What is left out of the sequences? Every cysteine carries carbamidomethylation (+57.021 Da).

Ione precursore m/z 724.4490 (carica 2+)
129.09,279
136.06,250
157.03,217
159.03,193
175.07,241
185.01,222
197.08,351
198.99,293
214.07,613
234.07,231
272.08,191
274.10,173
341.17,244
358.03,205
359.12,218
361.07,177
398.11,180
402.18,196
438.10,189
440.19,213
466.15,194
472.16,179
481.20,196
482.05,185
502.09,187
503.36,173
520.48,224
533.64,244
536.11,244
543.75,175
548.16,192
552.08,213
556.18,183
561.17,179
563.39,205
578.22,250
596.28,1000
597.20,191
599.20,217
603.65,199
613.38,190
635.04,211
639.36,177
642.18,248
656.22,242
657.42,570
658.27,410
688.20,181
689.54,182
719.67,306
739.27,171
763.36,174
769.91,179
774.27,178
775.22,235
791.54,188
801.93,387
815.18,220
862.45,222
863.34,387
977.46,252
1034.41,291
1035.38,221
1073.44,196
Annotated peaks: 402.18 (y4) | 596.28 (y6 +PP) | 214.07 (b2 +VN) | 440.19 (b4 +LL) | 739.27 (b7 +LAD) | 129.09 (y1-H2O) | 272.08 (y3-NH3) | 197.08 (b2-NH3) | 597.20 (y6 M+1)
Assignment: VNLLLADIPPIAAK [90%]
Mods: none | Theoretical neutral mass: 1446.8810 Da | Mass error: +1.7 ppm | Intensity explained: 20% | Cleavages seen: 5 of 13 | Protein match: Glycosyl transferase (Tery_4455, Q10WD2) | Species: Trichodesmium erythraeum | Measured neutral mass: 1446.883 Da | Residues the ladder does not order: V1-N2, L5-D7, I11-K14

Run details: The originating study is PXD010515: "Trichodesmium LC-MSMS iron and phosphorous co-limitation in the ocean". The origin of the sample is Trichodesmium erythraeum IMS101. Sample conditions: strain: IMS101. The protease here was trypsin. Run on Orbitrap Fusion. Fragment masses are of low resolution, good to about 0.5 m/z.